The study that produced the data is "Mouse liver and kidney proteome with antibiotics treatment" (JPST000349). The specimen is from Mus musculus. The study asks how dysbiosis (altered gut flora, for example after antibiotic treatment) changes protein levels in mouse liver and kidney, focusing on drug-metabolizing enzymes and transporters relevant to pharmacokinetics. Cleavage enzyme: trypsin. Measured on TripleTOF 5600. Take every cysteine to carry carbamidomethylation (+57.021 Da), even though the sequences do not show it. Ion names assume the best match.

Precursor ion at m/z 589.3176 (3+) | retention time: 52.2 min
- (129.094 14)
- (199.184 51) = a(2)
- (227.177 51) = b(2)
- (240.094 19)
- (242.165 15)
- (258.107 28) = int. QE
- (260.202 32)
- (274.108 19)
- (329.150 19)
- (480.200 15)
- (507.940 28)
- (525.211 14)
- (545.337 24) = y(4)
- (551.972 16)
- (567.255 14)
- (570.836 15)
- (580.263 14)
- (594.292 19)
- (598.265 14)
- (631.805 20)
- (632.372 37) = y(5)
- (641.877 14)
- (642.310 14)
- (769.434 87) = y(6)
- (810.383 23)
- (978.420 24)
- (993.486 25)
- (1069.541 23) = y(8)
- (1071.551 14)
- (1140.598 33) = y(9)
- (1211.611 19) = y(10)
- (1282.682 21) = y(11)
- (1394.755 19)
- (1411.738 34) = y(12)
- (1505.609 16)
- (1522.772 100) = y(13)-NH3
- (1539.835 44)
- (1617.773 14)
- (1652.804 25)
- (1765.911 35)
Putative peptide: LLQEAAANWHSWVIK, very high
Modified residues: none
Monoisotopic mass: 1764.9311 Da
Intensity explained: 48%
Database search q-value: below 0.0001
Protein: V-type proton ATPase 116 kDa subunit a 4 (Atp6v0a4, Q920R6)
Location: 284-298
Protein's organism: Mus musculus
Measured neutral mass: 1764.931 Da
Order not shown by the fragments: N8-W9, W12-K15